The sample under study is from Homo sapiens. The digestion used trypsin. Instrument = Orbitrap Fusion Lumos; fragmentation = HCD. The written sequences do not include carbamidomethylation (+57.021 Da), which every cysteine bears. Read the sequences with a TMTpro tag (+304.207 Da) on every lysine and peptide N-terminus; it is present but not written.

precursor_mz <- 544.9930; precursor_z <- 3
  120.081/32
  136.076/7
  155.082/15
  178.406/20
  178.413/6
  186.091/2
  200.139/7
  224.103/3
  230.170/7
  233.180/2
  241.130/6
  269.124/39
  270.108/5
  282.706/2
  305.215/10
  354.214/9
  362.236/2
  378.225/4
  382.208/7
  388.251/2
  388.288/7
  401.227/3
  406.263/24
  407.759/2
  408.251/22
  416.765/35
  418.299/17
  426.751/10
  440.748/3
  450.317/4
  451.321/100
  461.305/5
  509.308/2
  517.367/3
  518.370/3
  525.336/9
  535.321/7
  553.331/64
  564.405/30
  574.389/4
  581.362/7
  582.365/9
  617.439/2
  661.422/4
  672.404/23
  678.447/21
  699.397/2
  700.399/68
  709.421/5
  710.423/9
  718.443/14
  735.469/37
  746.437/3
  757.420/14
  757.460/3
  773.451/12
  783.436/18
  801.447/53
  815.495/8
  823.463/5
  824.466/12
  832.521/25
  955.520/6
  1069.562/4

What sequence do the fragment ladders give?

The precursor, m/z 544.9930 with charge state 3+, has neutral mass 1631.957 Da.

y series, C-terminal residue first, counted from water plus a proton (19.018):
y1 451.321: +432.303 = K(+304.21)
y2 564.405: +113.084 = L/I
y3 678.447: +114.042 = N
y4 735.469: +57.022 = G
y5 832.521: +97.052 = P
What remains between the final y ion and the whole peptide (MH+)? 800.44 = an open gap

For the b series, read from the N-terminus and start from a proton (1.007):
b1 406.263: +405.256 = T with the terminal +304.21
b2 553.331: +147.068 = F
b3 700.399: +147.068 = F
b4 801.447: +101.048 = T
b6 955.520: +154.073 = maybe G + P; order not shown
b7 1069.562: +114.042 = N
(MH+ - H2O) less the final b ion: 545.39 = maybe K(+304.21) + L/I; order not shown

Result: TFFTPGNLK, 1631.953 Da (calculated). The ladders do not distinguish L from I.

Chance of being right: 99%
Annotated peaks:
451.321 y1
564.405 y2
282.706 y2 2+
678.447 y3
735.469 y4
832.521 y5
416.765 y5 2+
406.263 b1
553.331 b2
700.399 b3
801.447 b4
955.520 b6
1069.562 b7
661.422 y3-NH3
718.443 y4-NH3
815.495 y5-NH3
408.251 y5-NH3 2+
535.321 b2-H2O
783.436 b4-H2O
525.336 a2
672.404 a3
773.451 a4
155.082 int. PG
269.124 int. PGN
382.208 int. PGNL
120.081 imm(F)
305.215 whole tag